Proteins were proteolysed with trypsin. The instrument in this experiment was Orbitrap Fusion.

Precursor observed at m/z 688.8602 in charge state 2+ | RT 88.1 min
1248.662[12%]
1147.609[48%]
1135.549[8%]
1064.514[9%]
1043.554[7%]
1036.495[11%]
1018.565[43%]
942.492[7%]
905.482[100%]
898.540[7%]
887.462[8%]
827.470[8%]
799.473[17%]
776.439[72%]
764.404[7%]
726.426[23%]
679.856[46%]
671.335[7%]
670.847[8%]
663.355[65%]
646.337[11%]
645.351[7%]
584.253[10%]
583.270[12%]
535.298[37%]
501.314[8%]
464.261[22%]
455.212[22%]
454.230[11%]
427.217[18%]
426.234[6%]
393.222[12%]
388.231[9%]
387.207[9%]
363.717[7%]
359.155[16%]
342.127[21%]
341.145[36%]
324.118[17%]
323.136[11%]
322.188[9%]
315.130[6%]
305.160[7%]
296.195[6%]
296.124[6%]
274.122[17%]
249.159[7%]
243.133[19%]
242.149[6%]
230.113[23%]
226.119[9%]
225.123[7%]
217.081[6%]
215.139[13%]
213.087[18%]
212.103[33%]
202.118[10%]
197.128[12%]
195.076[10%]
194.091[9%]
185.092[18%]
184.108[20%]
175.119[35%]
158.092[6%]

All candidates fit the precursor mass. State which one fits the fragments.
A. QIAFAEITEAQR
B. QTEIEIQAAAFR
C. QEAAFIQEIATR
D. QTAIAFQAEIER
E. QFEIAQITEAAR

Choice B (QTEIEIQAAAFR). b and y ions that find a matching peak: 3 for A, 13 for B, 2 for C, 4 for D and 2 for E.

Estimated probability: 99%
Peak identities: y_1-NH3 = 158.092, y_1 = 175.119, a_2 = 202.118, b_2-H2O = 212.103, b_2-NH3 = 213.087, internal EI-CO = 215.139, internal EI-H2O = 225.123, b_2 = 230.113, internal IQ = 242.149, internal EI = 243.133, y_2-NH3 = 305.160, y_2 = 322.188, b_3-H2O = 341.145, b_3-NH3 = 342.127, b_3 = 359.155, y_3 = 393.222, b_4-H2O = 454.230, b_4-NH3 = 455.212, y_4 = 464.261, y_5 = 535.298, b_5-H2O = 583.270, b_5-NH3 = 584.253, y_6 = 663.355, parent-H2O^2 = 679.856, y_7 = 776.439, y_8 = 905.482, y_9 = 1018.565, y_10 = 1147.609, y_11 = 1248.662